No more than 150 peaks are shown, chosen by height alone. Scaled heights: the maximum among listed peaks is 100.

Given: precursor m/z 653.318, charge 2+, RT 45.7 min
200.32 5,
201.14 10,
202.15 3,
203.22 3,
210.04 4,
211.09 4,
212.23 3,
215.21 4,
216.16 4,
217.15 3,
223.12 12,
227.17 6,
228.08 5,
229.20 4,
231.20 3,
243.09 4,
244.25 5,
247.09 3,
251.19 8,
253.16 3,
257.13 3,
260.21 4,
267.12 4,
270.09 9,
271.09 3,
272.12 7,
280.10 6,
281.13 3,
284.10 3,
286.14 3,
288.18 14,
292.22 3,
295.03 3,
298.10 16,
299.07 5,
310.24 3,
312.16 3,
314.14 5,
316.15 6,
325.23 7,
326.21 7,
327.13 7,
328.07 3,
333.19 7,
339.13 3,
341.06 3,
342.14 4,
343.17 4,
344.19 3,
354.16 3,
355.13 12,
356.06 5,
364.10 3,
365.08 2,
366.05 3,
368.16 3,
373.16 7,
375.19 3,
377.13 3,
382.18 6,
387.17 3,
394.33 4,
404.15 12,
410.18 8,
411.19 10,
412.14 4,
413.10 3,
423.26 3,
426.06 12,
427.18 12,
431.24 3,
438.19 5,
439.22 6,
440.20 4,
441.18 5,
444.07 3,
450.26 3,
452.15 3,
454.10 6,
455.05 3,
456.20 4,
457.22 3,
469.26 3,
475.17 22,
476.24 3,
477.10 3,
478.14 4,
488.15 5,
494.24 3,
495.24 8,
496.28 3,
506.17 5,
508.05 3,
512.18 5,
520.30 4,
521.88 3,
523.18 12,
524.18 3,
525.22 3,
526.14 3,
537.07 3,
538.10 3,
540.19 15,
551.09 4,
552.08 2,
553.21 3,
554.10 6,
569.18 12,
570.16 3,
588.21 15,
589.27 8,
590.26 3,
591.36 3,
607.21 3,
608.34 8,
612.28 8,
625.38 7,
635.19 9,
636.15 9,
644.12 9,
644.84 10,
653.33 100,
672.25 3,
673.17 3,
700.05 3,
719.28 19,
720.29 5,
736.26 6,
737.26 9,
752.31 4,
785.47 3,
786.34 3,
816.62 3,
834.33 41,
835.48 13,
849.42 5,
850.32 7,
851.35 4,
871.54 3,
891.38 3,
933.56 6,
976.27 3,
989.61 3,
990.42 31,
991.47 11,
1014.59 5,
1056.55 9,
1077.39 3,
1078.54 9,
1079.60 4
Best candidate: EWGVDMLAAGTR [99%]
Modified residues: none
Elemental formula: C56H88N16O18S
Calculated monoisotopic mass: 1304.6183 Da
Share of listed intensity explained: 28%
Backbone bonds with an ion: 8 of 11
Precursor neutral mass: 1304.621 Da
Order not fixed by the main ion series: E1-W2, G10-R12
Peak annotations:
a(2)+	288.18
b(2)-H2O+	298.10
b(2)+	316.15
y(3)+	333.19
b(3)-H2O+	355.13
b(3)+	373.16
y(4)-NH3+	387.17
y(4)+	404.15
a(4)+	444.07
b(4)-H2O+	454.10
y(5)+	475.17
y(5)+ isotope	476.24
b(5)-H2O+	569.18
b(5)-H2O+ isotope	570.16
y(6)+	588.21
y(6)+ isotope	589.27
y(7)+	719.28
y(7)+ isotope	720.29
y(8)+	834.33
y(8)+ isotope	835.48
y(10)+	990.42
y(10)+ isotope	991.47

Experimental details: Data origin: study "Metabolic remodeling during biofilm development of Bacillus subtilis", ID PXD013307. Sample source (organism): Bacillus subtilis subsp. subtilis NCIB 3610 = ATCC 6051 = DSM 10. Protease: trypsin. Spectra were acquired by HCD fragmentation. The fragment scans are low resolution (about ±0.5 m/z).